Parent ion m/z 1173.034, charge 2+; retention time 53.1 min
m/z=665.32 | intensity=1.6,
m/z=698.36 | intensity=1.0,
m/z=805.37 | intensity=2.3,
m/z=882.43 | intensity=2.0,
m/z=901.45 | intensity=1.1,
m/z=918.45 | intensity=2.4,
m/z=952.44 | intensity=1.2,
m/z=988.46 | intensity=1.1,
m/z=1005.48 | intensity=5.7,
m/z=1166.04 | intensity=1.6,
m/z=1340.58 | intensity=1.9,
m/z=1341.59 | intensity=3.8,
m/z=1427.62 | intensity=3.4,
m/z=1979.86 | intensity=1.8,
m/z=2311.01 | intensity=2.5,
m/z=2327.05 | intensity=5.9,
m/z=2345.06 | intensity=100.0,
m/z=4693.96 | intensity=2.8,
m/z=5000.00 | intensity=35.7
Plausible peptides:
- LSTTSNNSLSPSSSATEM(+15.99)DLMR | long shot
- LSTTSNNSLSPSSSATEMDLM(+15.99)R | long shot
Annotation, taking the likeliest candidate:
| m/z | ion |
|---|---|
| 805.37 | b8 |
| 918.45 | b9 |
| 988.46 | b10-17 |
| 1005.48 | b10 |
| 1340.58 | y12 |
| 1427.62 | y13 |
| 2345.06 | precursor |

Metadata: The sample was taken from Adineta vaga. Experimental condition: material: whole animal soluble protein extract. Digestion enzyme: trypsin. The spectra were recorded on timsTOF Pro.